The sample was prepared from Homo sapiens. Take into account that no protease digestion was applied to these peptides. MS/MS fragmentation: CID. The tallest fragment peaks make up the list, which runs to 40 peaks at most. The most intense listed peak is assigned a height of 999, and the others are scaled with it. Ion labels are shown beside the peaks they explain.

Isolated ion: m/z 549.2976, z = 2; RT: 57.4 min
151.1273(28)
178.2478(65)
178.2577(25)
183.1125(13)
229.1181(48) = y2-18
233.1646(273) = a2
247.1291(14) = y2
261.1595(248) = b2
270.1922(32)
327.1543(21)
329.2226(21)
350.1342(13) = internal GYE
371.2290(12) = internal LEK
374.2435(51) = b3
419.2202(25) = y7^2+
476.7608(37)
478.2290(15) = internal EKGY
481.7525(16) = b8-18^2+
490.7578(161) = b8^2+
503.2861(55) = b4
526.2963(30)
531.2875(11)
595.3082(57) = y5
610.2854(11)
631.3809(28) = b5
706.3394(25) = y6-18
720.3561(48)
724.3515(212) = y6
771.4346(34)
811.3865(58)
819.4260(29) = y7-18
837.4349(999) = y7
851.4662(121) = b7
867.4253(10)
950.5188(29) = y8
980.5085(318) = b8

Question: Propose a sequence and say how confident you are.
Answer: FLLEKGYEV, high

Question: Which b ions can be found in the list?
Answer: b2, b3, b4, b5, b7 and b8.

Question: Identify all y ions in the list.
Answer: y2, y5, y6, y7 and y8.

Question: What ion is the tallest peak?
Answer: The ion y7 accounts for m/z 837.4349: the last 7 residues (LEKGYEV), charge 1+.